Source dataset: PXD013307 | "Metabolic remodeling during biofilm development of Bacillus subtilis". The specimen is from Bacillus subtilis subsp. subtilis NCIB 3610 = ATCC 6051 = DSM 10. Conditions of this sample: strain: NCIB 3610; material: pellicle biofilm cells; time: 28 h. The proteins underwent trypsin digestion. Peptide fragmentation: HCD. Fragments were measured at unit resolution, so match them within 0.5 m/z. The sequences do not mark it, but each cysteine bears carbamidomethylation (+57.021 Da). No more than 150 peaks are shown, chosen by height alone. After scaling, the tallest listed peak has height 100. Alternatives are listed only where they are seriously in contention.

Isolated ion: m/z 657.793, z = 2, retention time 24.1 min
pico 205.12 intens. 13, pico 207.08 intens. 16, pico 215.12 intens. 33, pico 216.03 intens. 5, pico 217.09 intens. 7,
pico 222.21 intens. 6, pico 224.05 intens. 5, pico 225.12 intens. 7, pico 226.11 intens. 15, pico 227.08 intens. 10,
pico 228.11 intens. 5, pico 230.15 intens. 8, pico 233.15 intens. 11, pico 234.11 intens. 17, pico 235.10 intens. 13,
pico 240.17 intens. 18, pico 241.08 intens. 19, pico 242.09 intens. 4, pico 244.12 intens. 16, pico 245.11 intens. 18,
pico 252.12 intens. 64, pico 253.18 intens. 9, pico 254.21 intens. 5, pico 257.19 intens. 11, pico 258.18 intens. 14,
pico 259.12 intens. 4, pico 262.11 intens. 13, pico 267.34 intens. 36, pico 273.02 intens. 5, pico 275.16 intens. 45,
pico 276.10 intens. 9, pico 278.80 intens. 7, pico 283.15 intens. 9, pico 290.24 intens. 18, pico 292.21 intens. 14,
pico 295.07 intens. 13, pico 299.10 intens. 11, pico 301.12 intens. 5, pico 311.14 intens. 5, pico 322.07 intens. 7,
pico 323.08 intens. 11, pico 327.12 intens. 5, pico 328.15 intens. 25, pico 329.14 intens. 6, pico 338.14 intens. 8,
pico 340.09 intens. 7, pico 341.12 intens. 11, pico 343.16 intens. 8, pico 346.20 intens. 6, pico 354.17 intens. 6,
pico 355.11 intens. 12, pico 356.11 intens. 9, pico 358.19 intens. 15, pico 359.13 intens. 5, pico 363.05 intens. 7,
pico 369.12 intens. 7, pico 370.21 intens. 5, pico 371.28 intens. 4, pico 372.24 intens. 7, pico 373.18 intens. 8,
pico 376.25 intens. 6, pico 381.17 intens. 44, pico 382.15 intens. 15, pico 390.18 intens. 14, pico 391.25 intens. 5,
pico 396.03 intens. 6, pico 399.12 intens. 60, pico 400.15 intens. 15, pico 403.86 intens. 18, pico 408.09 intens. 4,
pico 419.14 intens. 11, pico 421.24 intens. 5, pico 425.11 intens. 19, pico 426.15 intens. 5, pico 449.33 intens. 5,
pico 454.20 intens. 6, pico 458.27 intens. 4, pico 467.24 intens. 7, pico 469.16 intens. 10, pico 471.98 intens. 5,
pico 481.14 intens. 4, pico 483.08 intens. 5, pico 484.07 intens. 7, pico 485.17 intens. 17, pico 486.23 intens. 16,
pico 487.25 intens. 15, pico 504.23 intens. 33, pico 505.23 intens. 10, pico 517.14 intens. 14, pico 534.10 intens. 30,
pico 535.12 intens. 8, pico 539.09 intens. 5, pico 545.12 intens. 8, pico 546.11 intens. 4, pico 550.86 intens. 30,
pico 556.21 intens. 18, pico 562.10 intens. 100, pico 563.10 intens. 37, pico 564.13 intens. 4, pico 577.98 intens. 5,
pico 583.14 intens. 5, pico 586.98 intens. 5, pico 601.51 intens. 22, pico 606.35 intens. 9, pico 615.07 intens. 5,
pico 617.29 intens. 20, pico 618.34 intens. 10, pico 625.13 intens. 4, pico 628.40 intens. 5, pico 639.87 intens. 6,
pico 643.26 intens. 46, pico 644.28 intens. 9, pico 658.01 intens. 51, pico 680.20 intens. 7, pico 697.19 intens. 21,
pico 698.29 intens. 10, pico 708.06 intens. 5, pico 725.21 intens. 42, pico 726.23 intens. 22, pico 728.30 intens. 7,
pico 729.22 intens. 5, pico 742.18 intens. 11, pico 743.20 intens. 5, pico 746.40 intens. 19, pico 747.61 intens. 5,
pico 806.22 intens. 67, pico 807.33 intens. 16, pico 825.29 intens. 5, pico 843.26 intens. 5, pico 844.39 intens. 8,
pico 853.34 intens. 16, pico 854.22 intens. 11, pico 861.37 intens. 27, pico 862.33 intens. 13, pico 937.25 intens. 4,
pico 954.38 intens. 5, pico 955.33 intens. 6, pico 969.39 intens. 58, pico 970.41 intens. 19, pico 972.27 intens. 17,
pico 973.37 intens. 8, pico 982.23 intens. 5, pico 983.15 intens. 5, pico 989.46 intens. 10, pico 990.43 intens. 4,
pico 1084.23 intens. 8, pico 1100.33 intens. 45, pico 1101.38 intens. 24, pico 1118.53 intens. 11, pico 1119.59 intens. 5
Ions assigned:
215.12,b2
290.24,y2
328.15,b3-H2O
346.20,b3
403.86,y6^2+
419.14,y3
481.14,a4
485.17,y7^2+
550.86,y8^2+
556.21,y4
643.26,y5
644.28,y5 isotope
806.22,y6
807.33,y6 isotope
969.39,y7
970.41,y7 isotope
1100.33,y8
1101.38,y8 isotope
Candidates:
1. LTMYYSHEDR 0.99
Modified residues: none | Calculated monoisotopic mass: 1313.5710 Da | Protein match: 4-deoxy-L-threo-5-hexosulose-uronate ketol-isomerase (kduI, P50843) | Protein positions: 35-44 | Species: Bacillus subtilis | Order not fixed by the main ion series: L1-T2, D9-R10